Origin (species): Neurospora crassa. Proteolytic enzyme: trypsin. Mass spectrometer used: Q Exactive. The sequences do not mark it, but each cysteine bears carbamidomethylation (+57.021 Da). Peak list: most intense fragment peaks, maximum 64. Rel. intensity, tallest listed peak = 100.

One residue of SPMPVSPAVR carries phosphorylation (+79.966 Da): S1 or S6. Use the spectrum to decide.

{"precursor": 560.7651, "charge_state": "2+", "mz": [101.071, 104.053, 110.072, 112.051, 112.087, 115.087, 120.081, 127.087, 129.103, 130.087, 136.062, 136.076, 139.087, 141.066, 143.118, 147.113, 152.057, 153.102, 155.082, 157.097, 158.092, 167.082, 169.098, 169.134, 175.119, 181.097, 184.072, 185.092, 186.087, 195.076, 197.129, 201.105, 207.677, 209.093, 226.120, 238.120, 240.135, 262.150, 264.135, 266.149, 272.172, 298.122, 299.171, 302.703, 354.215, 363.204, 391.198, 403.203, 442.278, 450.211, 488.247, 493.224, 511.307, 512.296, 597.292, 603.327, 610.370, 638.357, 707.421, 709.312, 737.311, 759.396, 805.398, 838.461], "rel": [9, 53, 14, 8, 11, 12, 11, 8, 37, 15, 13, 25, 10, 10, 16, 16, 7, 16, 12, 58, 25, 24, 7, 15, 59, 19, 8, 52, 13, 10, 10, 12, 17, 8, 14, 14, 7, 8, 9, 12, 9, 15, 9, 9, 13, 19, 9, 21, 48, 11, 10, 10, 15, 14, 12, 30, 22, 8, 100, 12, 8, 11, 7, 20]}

The modified residue is S6: SPMPVS(ph)PAVR. b(2) at 185.092, y(7)^2 at 403.203 and y(7) at 805.398: consistent with S6, not with S1.

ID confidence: 0.99
Ions assigned:
m/z 104.053: imm M
m/z 112.087: imm R-NH3
m/z 157.097: a(2)
m/z 158.092: y(1)-NH3
m/z 167.082: b(2)-H2O
m/z 169.098: int. PA
m/z 169.134: int. PV-CO
m/z 175.119: y(1)
m/z 185.092: b(2)
m/z 197.129: int. PV
m/z 298.122: b(3)-H2O
m/z 354.215: y(7)-H3PO4^2
m/z 403.203: y(7)^2
m/z 442.278: y(4)
m/z 610.370: y(6)-H3PO4
m/z 707.421: y(7)-H3PO4
m/z 805.398: y(7)
m/z 838.461: y(8)-H3PO4